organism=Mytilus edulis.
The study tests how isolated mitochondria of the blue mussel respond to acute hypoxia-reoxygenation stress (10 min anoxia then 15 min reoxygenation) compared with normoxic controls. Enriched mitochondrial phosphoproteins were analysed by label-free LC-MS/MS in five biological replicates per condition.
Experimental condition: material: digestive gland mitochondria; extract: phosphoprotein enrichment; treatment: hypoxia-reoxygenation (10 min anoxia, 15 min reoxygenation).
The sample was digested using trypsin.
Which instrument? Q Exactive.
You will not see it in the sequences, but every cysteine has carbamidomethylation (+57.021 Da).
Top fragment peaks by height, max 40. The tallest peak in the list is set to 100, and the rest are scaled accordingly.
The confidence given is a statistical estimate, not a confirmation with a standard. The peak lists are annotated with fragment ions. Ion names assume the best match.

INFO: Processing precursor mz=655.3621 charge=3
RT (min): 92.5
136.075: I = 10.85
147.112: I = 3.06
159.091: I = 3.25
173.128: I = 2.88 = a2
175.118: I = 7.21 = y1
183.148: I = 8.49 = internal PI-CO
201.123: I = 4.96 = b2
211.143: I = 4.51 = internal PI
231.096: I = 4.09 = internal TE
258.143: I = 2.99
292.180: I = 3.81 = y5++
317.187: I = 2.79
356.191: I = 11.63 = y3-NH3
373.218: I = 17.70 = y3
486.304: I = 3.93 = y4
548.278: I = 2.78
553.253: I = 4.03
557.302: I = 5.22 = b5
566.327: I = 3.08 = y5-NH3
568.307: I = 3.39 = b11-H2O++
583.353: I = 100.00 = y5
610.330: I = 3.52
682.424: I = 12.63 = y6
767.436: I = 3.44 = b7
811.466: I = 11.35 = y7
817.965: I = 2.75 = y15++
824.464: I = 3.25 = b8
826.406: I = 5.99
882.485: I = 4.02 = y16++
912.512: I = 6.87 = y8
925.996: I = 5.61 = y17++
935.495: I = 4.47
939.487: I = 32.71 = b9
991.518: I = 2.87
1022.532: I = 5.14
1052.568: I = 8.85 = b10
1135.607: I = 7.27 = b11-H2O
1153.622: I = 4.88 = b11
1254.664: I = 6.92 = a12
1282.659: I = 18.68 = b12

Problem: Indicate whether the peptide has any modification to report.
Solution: No, nothing to report.

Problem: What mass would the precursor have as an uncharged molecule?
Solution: 1963.064 Da. Working: subtract the proton mass 1.00728 from the m/z, then multiply by 3.

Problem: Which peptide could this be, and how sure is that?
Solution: LSEARPIGDLTEVPLPTR - confident

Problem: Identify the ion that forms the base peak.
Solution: Peak m/z 583.353 -> y5: the last 5 residues (PLPTR), charge 1+.

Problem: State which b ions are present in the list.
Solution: b2, b5, b7, b8, b9, b10, b11 and b12.

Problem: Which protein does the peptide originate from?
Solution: Anion exchange protein (MEDL_56177, A0A8S3UE37), residues 314 to 331.

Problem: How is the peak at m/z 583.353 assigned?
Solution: The peak at m/z 583.353 is the ion y5, which here means the last 5 residues (PLPTR), charge 1+.